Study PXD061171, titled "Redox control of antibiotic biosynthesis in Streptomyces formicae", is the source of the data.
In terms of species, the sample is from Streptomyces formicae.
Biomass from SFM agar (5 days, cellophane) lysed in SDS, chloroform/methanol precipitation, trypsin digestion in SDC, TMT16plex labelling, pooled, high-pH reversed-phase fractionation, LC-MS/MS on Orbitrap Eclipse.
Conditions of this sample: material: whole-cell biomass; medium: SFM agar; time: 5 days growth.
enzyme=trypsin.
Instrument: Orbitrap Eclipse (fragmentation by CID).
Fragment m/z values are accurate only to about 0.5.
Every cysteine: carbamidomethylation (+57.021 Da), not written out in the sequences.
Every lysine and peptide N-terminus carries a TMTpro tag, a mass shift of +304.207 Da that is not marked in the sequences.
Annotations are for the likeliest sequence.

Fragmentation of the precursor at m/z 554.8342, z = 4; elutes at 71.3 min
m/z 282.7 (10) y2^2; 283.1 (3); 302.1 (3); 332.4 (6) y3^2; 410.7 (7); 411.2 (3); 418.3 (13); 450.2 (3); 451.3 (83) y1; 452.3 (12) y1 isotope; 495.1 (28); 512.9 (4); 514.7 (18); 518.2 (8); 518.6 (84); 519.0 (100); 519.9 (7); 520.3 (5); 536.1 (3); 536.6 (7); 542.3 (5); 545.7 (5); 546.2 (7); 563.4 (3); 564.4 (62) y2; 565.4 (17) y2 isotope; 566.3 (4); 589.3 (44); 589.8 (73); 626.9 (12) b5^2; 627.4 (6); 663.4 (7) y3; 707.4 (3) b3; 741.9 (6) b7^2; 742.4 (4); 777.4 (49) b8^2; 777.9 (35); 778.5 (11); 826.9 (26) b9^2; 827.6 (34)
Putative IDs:
#1 ECLIKDDAVLK (very high, 99%)
Cleavages seen: 6 of 10; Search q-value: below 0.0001; Taxon: Streptomyces formicae; Measured neutral mass: 2215.308 Da